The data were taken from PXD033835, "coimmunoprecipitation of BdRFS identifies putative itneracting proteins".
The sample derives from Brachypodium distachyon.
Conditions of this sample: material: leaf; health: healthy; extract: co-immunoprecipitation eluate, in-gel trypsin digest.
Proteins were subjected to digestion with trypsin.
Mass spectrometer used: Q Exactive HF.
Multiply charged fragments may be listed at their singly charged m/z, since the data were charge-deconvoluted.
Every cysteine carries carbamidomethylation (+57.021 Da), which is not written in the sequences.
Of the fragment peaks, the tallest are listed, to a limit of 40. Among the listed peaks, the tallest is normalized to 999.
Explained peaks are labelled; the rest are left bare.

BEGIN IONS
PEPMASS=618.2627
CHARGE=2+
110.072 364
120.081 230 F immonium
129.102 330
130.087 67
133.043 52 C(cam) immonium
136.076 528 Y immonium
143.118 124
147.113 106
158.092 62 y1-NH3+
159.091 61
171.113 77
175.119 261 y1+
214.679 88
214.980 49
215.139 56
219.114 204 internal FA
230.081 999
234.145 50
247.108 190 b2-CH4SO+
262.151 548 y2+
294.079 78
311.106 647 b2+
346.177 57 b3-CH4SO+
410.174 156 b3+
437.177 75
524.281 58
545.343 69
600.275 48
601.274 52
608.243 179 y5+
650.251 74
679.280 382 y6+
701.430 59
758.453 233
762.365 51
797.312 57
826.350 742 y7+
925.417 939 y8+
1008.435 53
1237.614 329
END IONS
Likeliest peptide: YM[Oxidation]VFACADSR [0.99]
PTMs: oxidation on M2
Molecular formula: C52H78N14O17S2
Calculated monoisotopic mass: 1234.5111 Da
Precursor mass error: -0.2 ppm
Intensity explained: 59%
Source protein: Carbonic anhydrase (LOC100834303, A0A0Q3GCH7)
Protein's organism: Brachypodium distachyon
Stretches of unproven order: Y1-M2, C6-D8